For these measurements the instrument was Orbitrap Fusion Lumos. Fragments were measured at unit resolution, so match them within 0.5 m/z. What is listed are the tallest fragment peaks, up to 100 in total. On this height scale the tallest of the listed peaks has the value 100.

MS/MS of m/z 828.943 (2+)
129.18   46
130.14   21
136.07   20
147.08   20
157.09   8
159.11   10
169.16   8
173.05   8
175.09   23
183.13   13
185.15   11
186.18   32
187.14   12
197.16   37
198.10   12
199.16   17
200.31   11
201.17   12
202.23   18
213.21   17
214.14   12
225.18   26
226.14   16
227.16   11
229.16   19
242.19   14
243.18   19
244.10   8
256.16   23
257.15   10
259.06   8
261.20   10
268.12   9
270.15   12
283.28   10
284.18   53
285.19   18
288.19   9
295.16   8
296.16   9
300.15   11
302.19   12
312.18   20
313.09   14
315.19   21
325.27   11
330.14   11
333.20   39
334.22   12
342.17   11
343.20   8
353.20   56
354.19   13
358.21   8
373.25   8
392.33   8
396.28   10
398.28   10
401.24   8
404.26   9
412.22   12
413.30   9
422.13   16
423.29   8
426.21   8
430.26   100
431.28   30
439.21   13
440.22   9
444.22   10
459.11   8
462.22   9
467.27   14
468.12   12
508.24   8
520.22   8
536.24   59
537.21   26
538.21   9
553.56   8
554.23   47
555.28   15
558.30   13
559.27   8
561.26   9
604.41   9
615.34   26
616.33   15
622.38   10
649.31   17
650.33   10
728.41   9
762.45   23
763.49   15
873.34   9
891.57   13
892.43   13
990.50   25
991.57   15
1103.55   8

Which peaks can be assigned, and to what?
147.08 is y(1) +K; 333.20 is y(2) +W; 430.26 is y(3) +P; 558.30 is y(4) +K; 615.34 is y(5) +G; 762.45 is y(6) +F; 891.57 is y(7) +E; 990.50 is y(8) +V; 1103.55 is y(9) +L; 225.18 is b(2) +(pyro)-QL; 353.20 is b(3) +Q; 467.27 is b(4) +N; 554.23 is b(5) +S; 129.18 is y(1)-H2O; 315.19 is y(2)-H2O; 412.22 is y(3)-H2O; 536.24 is b(5)-H2O; 649.31 is b(6)-H2O; 197.16 is a(2); 325.27 is a(3); 439.21 is a(4); 159.11 is Imm-W; 354.19 is b(3) 13C; 431.28 is y(3) 13C; 555.28 is b(5) 13C; 763.49 is y(6) 13C; 991.57 is y(8) 13C

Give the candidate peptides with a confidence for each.
(pyro)-QLQNSLVEFGKPWK [confident]

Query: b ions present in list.
b2, b3, b4 and b5.

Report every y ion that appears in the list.
y1, y2, y3, y4, y5, y6, y7, y8 and y9.

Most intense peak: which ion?
You are looking at y(3) at m/z 430.26, which corresponds to the last 3 residues (PWK), charge 1+.